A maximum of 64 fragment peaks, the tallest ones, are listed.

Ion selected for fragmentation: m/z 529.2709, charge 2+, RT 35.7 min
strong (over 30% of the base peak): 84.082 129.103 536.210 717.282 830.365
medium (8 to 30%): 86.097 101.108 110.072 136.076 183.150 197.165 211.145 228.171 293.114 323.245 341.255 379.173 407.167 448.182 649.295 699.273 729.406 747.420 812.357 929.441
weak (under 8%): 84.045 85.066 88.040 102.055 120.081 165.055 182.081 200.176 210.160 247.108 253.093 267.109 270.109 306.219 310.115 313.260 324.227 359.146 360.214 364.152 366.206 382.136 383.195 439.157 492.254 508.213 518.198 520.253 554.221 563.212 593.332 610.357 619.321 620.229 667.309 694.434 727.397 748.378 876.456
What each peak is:
182.081  y(1) +Y
448.182  y(3) +HE
563.212  y(4) +D
620.229  y(5) +G
717.282  y(6) +P
359.146  y(6)^2
830.365  y(7) +L
929.441  y(8) +V
228.171  b(2) +KV
341.255  b(3) +L
610.357  b(6) +PGD
747.420  b(7) +H
876.456  b(8) +E
293.114  y(2)-H2O
699.273  y(6)-H2O
812.357  y(7)-H2O
210.160  b(2)-H2O
211.145  b(2)-NH3
323.245  b(3)-H2O
324.227  b(3)-NH3
593.332  b(6)-NH3
729.406  b(7)-H2O
101.108  a(1)
200.176  a(2)
313.260  a(3)
253.093  DH internal
267.109  HE internal
270.109  PGD internal
310.115  GDH internal
382.136  DHE internal
383.195  LPGD internal
407.167  PGDH internal
439.157  GDHE internal
536.210  PGDHE internal
84.045  imm E-H2O
84.082  imm K-NH3
86.097  imm L/I
88.040  imm D
102.055  imm E
110.072  imm H
136.076  imm Y
Candidate sequences:
1. KVLPGDHEY (0.99)
Elemental formula: C48H72N12O15; Monoisotopic mass: 1056.5240 Da; Precursor mass error: +3.1 ppm; Matched intensity: 71%; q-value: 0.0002; Protein's organism: Homo sapiens; Observed mass: 1056.527 Da

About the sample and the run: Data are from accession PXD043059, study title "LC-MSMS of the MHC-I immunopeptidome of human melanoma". Derived from Homo sapiens. Sample details: extract: MHC class I immunoprecipitated peptides. No protease was used to prepare these peptides. Instrument | orbitrap.